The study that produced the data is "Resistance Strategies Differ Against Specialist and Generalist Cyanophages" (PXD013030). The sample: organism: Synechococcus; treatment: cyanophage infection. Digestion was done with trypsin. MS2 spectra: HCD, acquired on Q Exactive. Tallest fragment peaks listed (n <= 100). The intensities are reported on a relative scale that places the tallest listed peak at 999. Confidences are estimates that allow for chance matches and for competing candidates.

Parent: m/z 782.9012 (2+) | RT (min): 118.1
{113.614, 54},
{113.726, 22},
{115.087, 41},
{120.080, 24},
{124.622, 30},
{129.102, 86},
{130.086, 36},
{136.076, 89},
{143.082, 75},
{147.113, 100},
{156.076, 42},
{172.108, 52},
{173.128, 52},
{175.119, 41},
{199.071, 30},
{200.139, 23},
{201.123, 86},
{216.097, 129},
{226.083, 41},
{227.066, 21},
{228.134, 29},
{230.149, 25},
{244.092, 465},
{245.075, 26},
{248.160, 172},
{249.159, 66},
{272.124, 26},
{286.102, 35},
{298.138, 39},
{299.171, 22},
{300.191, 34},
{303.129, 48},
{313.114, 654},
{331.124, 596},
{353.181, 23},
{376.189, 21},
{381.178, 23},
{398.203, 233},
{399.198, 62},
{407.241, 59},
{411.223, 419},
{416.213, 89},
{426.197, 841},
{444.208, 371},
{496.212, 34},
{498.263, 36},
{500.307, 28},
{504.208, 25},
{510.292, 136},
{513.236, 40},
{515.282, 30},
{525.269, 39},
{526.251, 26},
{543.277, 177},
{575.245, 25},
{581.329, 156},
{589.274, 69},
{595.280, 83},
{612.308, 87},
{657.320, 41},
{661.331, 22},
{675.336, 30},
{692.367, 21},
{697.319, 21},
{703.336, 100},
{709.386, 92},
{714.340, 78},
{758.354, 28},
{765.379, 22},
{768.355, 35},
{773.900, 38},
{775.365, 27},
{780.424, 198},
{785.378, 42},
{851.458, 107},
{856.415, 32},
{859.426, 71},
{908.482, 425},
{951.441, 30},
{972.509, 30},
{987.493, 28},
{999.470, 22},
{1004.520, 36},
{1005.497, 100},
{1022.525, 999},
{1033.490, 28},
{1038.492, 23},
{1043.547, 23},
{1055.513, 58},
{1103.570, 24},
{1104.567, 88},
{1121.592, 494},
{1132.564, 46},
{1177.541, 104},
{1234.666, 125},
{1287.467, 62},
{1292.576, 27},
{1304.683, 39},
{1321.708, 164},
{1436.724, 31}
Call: [+57.0215]-ADSLVNGAAQAVYTK (prob. 0.45); alternatively AD[+57.0215]SLVNGAAQAVYTK (prob. 0.30)
These differ only in where the modification sits.
Neutral mass: 1563.788 Da
Marked peaks under the best match: AA-CO internal at 115.087, y1-H2O at 129.102, y1-NH3 at 130.086, immonium Y at 136.076, AA internal at 143.082, y1 at 147.113, SL-CO internal at 173.128, SL internal at 201.123, a2 at 216.097, b2-H2O at 226.083, y2-H2O at 230.149, b2 at 244.092, y2 at 248.160, QAV internal at 299.171, SLV internal at 300.191, a3 at 303.129, b3-H2O at 313.114, b3 at 331.124, y3 at 411.223, a4 at 416.213, b4-H2O at 426.197, b4 at 444.208, y4 at 510.292, a5 at 515.282, b5-H2O at 525.269, b5 at 543.277, y5 at 581.329, b6 at 657.320, b7-NH3 at 697.319, y6 at 709.386, b7 at 714.340, b8-NH3 at 768.355, prec-H2O²⁺ at 773.900, y7 at 780.424, b8 at 785.378, y8 at 851.458, b9 at 856.415, y9 at 908.482, y10-H2O at 1004.520, y10-NH3 at 1005.497, y10 at 1022.525, b11-NH3 at 1038.492, b11 at 1055.513, y11-NH3 at 1104.567, y11 at 1121.592, y12 at 1234.666, y13-NH3 at 1304.683, y13 at 1321.708, y14 at 1436.724